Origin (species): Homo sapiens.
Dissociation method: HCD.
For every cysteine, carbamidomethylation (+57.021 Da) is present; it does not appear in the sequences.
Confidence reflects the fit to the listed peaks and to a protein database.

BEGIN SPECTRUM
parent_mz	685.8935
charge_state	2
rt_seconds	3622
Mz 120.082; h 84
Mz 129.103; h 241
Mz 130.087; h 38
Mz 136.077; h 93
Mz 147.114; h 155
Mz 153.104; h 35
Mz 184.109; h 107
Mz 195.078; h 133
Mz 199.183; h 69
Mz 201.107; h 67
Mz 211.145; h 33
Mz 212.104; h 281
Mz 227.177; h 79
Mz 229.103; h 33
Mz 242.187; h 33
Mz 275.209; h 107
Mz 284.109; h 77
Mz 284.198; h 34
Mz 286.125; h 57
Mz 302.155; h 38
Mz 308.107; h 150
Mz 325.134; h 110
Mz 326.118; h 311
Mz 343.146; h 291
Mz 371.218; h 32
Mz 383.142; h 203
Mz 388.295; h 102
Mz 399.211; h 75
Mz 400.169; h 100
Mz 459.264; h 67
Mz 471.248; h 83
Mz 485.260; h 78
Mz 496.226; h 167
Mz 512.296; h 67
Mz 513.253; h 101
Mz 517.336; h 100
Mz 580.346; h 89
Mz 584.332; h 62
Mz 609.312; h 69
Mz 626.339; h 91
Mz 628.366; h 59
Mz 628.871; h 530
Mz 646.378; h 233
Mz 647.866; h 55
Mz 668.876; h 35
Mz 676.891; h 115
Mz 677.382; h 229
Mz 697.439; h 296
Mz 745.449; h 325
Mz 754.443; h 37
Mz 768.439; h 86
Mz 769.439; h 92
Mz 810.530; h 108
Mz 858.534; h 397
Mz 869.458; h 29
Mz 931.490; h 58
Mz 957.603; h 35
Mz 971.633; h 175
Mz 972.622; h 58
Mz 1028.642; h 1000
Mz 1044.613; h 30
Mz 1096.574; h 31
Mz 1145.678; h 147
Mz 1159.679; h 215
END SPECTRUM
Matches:
  NPMGLLVEELKK, probability 0.99
Molecular formula: C61H107N15O18S; Calculated mass: 1369.7639 Da; Precursor error: +6.2 ppm; Share of listed intensity explained: 78%; Neutral mass: 1369.772 Da; Order taken from the database: none
What each peak is:
m/z 147.114: y1
m/z 275.209: y2
m/z 388.295: y3
m/z 517.336: y4
m/z 646.378: y5
m/z 745.449: y6
m/z 858.534: y7
m/z 1028.642: y9
m/z 1159.679: y10
m/z 580.346: y10^2
m/z 628.871: y11^2
m/z 212.104: b2
m/z 343.146: b3
m/z 400.169: b4
m/z 513.253: b5
m/z 626.339: b6
m/z 1096.574: b10
m/z 129.103: y1-18
m/z 130.087: y1-17
m/z 628.366: y5-18
m/z 195.078: b2-17
m/z 325.134: b3-18
m/z 326.118: b3-17
m/z 383.142: b4-17
m/z 496.226: b5-17
m/z 609.312: b6-17
m/z 184.109: a2
m/z 485.260: a5
m/z 676.891: p-18^2
m/z 677.382: p-17^2
m/z 199.183: internal-LL-28
m/z 201.107: internal-PM-28
m/z 227.177: internal-LL
m/z 229.103: internal-PM
m/z 242.187: internal-LK
m/z 284.198: internal-GLL
m/z 286.125: internal-PMG
m/z 302.155: internal-MGL
m/z 399.211: internal-PMGL
m/z 471.248: internal-LVEE
m/z 512.296: internal-PMGLL